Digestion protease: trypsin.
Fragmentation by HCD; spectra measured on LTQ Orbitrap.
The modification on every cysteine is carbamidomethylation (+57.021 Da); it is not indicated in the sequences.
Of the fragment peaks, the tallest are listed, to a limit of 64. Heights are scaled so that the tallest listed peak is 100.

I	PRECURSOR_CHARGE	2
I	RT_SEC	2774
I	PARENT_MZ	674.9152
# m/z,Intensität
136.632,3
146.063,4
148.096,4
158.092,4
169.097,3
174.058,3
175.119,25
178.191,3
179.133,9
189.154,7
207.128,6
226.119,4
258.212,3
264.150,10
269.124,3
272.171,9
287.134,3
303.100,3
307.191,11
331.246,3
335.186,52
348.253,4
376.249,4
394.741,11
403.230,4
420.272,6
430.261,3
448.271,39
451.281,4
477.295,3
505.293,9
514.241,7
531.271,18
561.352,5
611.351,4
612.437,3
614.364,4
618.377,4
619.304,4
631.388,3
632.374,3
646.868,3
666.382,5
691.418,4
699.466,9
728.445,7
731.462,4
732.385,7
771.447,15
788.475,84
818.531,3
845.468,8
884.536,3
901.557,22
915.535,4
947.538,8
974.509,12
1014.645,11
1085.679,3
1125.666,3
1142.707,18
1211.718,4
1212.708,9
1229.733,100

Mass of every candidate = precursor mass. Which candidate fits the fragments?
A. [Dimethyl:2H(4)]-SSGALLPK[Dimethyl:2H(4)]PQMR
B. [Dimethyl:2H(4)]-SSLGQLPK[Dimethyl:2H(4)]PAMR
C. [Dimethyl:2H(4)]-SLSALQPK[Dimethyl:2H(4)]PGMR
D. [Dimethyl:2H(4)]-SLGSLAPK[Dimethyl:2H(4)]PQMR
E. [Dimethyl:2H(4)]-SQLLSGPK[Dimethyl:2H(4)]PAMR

Choose A, [Dimethyl:2H(4)]-SSGALLPK[Dimethyl:2H(4)]PQMR.

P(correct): 0.90
Matched peaks: y1 at 175.119, y4 at 531.271, y5 at 691.418, y6 at 788.475, y6(2+) at 394.741, y7 at 901.557, y7(2+) at 451.281, y8 at 1014.645, y9 at 1085.679, y10 at 1142.707, y11 at 1229.733, b2 at 207.128, b3 at 264.150, b4 at 335.186, b5 at 448.271, b6 at 561.352, y1-NH3 at 158.092, y4-NH3 at 514.241, y6-NH3 at 771.447, y7-NH3 at 884.536, y10-NH3 at 1125.666, y11-H2O at 1211.718, y11-NH3 at 1212.708, b5-H2O at 430.261, a2 at 179.133, a4 at 307.191, a5 at 420.272, internal PQ at 226.119, internal PK[Dimethyl:2H(4)] at 258.212, internal PK[Dimethyl:2H(4)]PQM at 614.364